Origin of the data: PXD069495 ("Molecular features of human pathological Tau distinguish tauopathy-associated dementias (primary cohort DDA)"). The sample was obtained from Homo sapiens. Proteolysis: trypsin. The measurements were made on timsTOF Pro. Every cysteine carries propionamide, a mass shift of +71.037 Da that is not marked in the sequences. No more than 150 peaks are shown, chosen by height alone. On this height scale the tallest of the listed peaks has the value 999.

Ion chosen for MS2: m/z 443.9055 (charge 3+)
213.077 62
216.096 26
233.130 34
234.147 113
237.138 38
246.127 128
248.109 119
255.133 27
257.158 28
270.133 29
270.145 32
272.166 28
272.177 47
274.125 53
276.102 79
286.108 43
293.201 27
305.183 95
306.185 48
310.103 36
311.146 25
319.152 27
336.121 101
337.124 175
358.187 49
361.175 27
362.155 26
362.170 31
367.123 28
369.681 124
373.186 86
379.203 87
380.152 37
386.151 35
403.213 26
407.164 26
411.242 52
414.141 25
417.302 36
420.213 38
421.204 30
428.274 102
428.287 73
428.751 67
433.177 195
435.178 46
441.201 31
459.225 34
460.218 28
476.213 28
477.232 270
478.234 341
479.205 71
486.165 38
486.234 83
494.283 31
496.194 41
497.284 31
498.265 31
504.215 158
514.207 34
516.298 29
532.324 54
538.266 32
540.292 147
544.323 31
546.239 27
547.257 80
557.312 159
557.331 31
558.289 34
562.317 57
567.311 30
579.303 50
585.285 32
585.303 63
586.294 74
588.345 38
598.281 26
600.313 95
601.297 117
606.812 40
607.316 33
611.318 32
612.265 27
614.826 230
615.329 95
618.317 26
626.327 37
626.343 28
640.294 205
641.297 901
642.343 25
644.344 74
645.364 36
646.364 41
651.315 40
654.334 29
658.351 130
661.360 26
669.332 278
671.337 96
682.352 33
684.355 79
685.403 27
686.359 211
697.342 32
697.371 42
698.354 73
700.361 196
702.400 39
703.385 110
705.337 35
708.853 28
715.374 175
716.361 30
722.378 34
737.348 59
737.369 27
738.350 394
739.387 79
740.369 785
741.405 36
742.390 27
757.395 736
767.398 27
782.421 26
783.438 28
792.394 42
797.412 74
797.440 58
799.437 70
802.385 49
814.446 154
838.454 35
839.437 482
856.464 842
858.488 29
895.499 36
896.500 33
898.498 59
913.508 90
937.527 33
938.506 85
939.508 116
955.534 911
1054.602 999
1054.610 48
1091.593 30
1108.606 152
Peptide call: TCVVVAEERPR
Certainty: 99%
Molecular formula: C55H96N18O18S
Calculated monoisotopic mass: 1328.6871 Da
Precursor mass error: +5.7 ppm
Precursor neutral mass: 1328.695 Da
Order taken from the database: R9-R11
Assigned peaks:
ion	m/z
y3+	428.274
y4+	557.312
y5+	686.359
y6+	757.395
y6++	379.203
y7+	856.464
y8+	955.534
y9+	1054.602
y10++	614.826
b2+	276.102
b6+	644.344
y4-NH3+	540.292
y5-NH3+	669.332
y6-H2O+	739.387
y6-NH3+	740.369
y7-H2O+	838.454
y7-NH3+	839.437
y8-H2O+	937.527
y8-NH3+	938.506
a2+	248.109
int AEER	486.234
y10++ 13C	615.329